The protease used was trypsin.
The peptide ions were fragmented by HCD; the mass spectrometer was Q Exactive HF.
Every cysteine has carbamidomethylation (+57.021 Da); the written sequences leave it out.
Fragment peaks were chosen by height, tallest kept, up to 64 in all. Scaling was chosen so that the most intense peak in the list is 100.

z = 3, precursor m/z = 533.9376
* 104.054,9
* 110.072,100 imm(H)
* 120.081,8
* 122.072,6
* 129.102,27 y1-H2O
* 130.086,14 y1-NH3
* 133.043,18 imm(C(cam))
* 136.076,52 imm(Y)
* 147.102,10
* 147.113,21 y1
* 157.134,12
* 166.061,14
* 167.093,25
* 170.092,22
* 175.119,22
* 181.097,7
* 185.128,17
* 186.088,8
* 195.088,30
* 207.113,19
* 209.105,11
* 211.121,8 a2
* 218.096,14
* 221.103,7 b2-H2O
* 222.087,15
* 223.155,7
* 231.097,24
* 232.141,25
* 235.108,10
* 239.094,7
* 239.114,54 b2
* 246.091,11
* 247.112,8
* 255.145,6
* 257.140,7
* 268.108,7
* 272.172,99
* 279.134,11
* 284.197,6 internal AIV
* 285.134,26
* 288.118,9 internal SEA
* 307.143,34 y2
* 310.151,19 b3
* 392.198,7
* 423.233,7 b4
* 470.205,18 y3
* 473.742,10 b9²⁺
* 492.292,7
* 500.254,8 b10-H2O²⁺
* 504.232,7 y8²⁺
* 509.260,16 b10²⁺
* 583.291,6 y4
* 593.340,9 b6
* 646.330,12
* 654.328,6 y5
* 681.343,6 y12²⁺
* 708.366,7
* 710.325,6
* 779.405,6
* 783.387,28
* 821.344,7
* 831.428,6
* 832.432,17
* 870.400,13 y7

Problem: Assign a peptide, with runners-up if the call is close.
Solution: THAIVAHSEAIYCK, 0.99

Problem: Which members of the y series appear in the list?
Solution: y1, y2, y3, y4, y5, y7, y8 and y12.

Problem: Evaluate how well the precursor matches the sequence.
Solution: +2.2 ppm, based on a calculated m/z of 533.9364.

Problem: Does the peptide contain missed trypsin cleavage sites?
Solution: The peptide contains none.